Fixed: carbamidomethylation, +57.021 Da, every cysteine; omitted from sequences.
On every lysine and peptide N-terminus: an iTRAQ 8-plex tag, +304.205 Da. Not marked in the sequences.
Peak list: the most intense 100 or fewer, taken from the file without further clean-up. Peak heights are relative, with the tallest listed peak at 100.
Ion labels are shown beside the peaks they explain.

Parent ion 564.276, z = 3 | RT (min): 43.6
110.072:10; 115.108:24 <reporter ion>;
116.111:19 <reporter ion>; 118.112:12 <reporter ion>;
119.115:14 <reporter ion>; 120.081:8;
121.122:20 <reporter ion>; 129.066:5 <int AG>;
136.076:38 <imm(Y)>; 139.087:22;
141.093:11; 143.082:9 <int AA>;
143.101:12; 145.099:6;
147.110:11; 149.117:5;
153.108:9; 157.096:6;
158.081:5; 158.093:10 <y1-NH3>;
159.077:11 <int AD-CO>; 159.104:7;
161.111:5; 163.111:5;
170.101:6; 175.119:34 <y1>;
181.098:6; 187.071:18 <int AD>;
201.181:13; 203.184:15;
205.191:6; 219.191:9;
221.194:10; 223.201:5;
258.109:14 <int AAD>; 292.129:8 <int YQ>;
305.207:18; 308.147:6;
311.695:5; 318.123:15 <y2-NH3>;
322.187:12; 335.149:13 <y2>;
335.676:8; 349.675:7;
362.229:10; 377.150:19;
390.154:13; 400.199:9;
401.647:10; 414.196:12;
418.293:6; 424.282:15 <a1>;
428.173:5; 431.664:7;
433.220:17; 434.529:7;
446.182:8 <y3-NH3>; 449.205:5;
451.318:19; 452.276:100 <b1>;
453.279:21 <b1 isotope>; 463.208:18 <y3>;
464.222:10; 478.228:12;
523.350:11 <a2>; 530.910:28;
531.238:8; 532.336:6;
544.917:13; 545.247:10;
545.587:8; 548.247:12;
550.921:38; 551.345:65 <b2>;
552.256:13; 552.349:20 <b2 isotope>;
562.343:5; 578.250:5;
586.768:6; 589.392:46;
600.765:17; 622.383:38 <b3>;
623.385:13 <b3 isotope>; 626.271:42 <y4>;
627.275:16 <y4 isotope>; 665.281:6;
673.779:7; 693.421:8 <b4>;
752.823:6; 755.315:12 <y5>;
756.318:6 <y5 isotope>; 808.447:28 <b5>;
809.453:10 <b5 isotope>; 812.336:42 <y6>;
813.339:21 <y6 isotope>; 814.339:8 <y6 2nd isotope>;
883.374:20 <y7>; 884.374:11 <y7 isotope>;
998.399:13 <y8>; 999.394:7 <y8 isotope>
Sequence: FVAADAGEYQCR
Conf.: 0.99
Modifications: only the fixed ones
Chemical formula: C66[13C]7H111N20[15N]O23S
Monoisotopic mass: 1689.8088 Da
Intensity explained: 56%
Backbone bonds with an ion: 11 of 11
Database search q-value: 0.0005
Measured neutral mass: 1689.806 Da
Residues the ladder does not order: none

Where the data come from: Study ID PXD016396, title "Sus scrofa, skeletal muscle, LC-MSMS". Organism: Sus scrofa domesticus. Recorded for this sample: run type: fraction series; strain: Duroc x Landrace x Large White crossbred; material: longissimus dorsi skeletal muscle; multiplexed diets: control (1.31% lysine), lysine deficiency (0.83% lysine), lysine rescue, pooled reference; fraction: 10. Proteins were subjected to digestion with trypsin. The instrument in this experiment was Orbitrap Fusion; ions were fragmented by HCD.